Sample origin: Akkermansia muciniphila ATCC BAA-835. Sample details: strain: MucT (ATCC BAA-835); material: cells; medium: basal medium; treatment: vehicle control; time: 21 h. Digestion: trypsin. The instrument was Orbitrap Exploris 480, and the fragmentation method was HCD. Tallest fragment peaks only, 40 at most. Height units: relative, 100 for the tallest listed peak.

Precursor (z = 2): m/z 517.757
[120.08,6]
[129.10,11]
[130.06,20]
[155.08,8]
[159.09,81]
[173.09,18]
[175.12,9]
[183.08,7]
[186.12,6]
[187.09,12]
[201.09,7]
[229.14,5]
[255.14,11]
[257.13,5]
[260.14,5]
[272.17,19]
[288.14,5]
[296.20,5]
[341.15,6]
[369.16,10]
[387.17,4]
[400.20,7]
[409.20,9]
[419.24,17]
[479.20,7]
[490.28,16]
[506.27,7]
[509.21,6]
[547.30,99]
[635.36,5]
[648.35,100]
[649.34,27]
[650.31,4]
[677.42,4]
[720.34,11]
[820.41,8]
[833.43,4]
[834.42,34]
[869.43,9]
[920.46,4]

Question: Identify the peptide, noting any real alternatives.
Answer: {"EAWTGAFPR": 0.99}

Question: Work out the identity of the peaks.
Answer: Imm-F (120.08), Imm-W (159.09), a2+ (173.09), y1+ (175.12), b2-H2O+ (183.08), b2+ (201.09), y2-NH3+ (255.14), internal WT-CO (260.14), y2+ (272.17), internal WT (288.14), b3-H2O+ (369.16), y7-NH3++ (409.20), y3+ (419.24), y4+ (490.28), y5+ (547.30), y6+ (648.35), y7+ (834.42)

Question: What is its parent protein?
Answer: Peptidase M16 domain protein (Amuc_0576, B2UPD6), residues 429 to 437.

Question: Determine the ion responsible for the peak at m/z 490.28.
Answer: Peak at m/z 490.28, assigned y4+: the last 4 residues (AFPR), charge 1+.

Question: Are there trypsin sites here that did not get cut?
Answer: No missed sites.